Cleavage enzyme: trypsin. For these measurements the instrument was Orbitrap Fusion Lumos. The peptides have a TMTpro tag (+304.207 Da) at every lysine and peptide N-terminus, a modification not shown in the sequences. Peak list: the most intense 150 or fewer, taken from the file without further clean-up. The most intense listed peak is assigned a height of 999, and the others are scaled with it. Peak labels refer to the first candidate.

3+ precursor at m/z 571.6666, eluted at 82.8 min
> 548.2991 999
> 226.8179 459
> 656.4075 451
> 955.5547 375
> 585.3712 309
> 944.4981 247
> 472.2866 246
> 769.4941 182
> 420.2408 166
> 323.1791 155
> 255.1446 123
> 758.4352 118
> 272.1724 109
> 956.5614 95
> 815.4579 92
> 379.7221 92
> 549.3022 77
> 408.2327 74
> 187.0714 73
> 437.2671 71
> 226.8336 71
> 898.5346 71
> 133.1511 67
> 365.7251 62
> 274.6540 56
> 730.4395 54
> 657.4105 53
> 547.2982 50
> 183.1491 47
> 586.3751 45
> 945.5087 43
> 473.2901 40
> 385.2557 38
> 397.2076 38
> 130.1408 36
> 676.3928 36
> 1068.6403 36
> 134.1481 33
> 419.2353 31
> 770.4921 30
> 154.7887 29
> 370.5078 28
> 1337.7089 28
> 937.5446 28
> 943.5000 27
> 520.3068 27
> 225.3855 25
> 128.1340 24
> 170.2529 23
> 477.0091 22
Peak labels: y2 (272.1724) | y3 (385.2557) | y4 (472.2866) | y5 (585.3712) | y6 (656.4075) | y7 (769.4941) | y8 (898.5346) | y9 (955.5547) | y10 (1068.6403) | b1 (420.2408) | b2 (548.2991) | b4 (758.4352) | b5 (815.4579) | b6 (944.4981) | y2-17 (255.1446) | y9-18 (937.5446) | a2 (520.3068) | a4 (730.4395) | int. GE (187.0714) | int. PLGE (397.2076) | reporter ion (128.1340) | reporter ion (130.1408) | reporter ion (133.1511) | reporter ion (134.1481) | y4 iso1 (473.2901) | b2 iso1 (549.3022) | y5 iso1 (586.3751) | y6 iso1 (657.4105) | y7 iso1 (770.4921) | b6 iso1 (945.5087) | y9 iso1 (956.5614)
Putative IDs:
* DQPLGELALSIPR [99%]
Molecular formula: C70[13C]7H130N18[15N]2O23
Monoisotopic mass: 1711.9793 Da
Mass error: -0.8 ppm
Share of listed intensity explained: 76%
Backbone bonds with an ion: 11 of 12
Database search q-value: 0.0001
Neutral mass: 1711.978 Da